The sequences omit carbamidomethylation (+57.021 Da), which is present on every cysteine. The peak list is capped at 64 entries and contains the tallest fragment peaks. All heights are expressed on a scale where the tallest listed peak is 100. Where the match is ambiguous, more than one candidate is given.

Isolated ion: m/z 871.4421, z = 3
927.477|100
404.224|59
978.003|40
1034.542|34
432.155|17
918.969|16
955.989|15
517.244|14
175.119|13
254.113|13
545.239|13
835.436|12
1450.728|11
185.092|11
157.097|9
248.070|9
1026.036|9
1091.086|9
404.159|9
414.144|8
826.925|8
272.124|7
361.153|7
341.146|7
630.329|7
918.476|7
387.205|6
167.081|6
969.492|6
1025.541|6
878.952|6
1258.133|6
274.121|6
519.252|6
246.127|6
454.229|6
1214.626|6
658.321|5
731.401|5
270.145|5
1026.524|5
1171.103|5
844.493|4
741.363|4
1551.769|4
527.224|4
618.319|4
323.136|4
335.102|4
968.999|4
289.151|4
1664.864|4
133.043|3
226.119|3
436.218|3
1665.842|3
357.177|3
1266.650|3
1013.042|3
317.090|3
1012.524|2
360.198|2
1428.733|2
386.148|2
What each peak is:
175.119 → y1
404.224 → y3
519.252 → y4
618.319 → y5
731.401 → y6
844.493 → y7
835.436 → y14++
878.952 → y15++
927.477 → y16++
978.003 → y17++
1034.542 → y18++
1091.086 → y19++
1171.103 → y20++
1214.626 → y21++
1258.133 → y22++
185.092 → b2
272.124 → b3
432.155 → b4
545.239 → b5
658.321 → b6
826.925 → y14-NH3++
918.476 → y16-H2O++
918.969 → y16-NH3++
968.999 → y17-H2O++
969.492 → y17-NH3++
1025.541 → y18-H2O++
1026.036 → y18-NH3++
167.081 → b2-H2O
254.113 → b3-H2O
414.144 → b4-H2O
527.224 → b5-H2O
741.363 → b7-H2O
157.097 → a2
404.159 → a4
517.244 → a5
630.329 → a6
226.119 → internal PQ
246.127 → internal CL-CO
248.070 → internal SC
274.121 → internal CL
317.090 → internal SSC-H2O
335.102 → internal SSC
361.153 → internal SCL
387.205 → internal CLL
133.043 → imm(C(cam))
Top hit: PSSCLLTPSPQNNSERLLVDTQR 0.99
PTMs: only the fixed ones
Calculated monoisotopic mass: 2611.3024 Da
Precursor error: +0.8 ppm
Intensity explained: 86%
Backbone bonds with an ion: 15 of 22
Observed mass: 2611.304 Da
Stretches of unproven order: P10-R16, T21-Q22

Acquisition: Sample details: run type: standard. Fragmentation = HCD. These are synthetic peptides, not a digest.